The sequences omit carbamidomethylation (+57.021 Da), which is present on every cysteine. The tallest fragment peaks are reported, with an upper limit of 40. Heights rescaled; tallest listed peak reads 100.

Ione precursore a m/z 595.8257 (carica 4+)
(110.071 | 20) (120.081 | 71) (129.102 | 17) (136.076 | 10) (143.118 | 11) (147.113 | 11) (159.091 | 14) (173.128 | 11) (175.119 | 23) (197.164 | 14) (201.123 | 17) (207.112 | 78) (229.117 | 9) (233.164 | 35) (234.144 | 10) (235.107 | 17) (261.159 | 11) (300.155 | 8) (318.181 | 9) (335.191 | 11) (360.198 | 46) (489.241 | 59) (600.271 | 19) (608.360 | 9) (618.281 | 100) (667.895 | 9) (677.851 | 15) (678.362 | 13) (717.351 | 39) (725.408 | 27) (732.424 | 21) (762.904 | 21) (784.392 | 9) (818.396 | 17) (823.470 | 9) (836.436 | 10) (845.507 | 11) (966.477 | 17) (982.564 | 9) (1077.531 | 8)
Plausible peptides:
#1 SFGELLHKPLLVDLTVEEGQR 99%
Modifications: none
Precursor error: -2.6 ppm
Share of listed intensity explained: 67%
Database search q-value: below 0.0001
Measured neutral mass: 2379.274 Da
Ion assignments:
  110.071 immonium H
  120.081 immonium F
  173.128 internal-TV-CO
  175.119 y1
  201.123 internal-TV
  207.112 a2
  229.117 internal-DL
  235.107 b2
  300.155 internal-GEL
  360.198 y3
  489.241 y4
  600.271 y5-H2O
  618.281 y5
  667.895 b12++
  717.351 y6
  725.408 b13++
  784.392 b7
  818.396 y7
  823.470 b15-H2O++

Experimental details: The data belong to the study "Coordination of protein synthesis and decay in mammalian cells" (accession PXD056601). In terms of species, the sample is from Mus musculus. The digestion used trypsin. Measured on Orbitrap Exploris 480 (HCD).